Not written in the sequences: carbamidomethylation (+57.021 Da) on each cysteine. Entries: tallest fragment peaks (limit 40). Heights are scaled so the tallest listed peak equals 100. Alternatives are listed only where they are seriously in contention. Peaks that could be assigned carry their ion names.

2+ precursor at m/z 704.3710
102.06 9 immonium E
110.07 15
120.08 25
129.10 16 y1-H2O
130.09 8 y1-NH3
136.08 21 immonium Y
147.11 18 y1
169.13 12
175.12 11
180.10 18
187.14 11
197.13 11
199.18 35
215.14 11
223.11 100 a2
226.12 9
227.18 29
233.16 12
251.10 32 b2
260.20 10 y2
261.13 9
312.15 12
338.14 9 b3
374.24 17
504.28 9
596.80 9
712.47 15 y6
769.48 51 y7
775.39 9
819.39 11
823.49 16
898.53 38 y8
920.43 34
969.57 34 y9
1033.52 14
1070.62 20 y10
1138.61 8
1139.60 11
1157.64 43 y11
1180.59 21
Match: SYSTAEGPIEILK
Estimated confidence: 99%
Mods: none | Calculated mass: 1406.7293 Da | Mass error: -1.3 ppm | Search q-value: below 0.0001 | Measured neutral mass: 1406.727 Da
Further peaks fit a co-eluting peptide: IIFITDEAGAAASK, 2+, precursor 703.88. Ions: 227.18 b2, 374.24 b3, 819.39 y9, 920.43 y10, 1033.52 y11, 1180.59 y12

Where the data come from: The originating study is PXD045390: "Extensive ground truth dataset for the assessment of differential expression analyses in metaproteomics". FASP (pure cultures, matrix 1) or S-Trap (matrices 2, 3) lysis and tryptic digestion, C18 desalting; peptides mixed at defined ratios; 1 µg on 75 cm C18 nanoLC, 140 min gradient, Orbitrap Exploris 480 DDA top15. The digestion used trypsin. MS2 spectra: HCD, acquired on Orbitrap Exploris 480.